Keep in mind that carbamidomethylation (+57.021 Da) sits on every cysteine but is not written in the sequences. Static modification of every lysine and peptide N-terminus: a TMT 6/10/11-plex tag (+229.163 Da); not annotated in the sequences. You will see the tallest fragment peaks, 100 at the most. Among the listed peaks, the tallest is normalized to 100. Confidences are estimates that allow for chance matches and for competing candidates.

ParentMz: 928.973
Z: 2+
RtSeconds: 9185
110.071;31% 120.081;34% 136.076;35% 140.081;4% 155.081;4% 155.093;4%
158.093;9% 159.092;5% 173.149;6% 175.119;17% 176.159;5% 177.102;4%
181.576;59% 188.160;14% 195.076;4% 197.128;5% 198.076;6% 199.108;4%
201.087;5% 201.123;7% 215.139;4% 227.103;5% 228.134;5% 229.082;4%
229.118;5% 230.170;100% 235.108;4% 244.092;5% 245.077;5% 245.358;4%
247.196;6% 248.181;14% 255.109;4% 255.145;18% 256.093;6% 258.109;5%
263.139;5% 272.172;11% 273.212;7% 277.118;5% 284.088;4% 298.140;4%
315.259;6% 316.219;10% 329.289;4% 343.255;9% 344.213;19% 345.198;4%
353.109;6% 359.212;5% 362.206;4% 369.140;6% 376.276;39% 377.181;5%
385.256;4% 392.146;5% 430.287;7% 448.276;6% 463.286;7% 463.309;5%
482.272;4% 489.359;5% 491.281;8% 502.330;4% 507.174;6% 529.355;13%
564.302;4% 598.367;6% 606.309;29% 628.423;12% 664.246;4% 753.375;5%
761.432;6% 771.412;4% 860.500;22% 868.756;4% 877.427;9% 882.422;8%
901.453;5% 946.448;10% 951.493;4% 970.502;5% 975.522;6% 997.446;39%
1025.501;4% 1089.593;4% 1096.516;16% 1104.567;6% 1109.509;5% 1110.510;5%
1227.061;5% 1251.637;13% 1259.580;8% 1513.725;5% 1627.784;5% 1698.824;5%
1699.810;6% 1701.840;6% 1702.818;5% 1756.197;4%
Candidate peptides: no reliable match
Neutral mass: 1855.931 Da

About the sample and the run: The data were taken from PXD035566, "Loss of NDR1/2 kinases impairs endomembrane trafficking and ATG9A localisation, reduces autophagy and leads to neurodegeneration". The sample comes from Mus musculus. The protein sample was treated with trypsin for digestion. Spectra were acquired by HCD fragmentation; the instrument was Orbitrap Eclipse.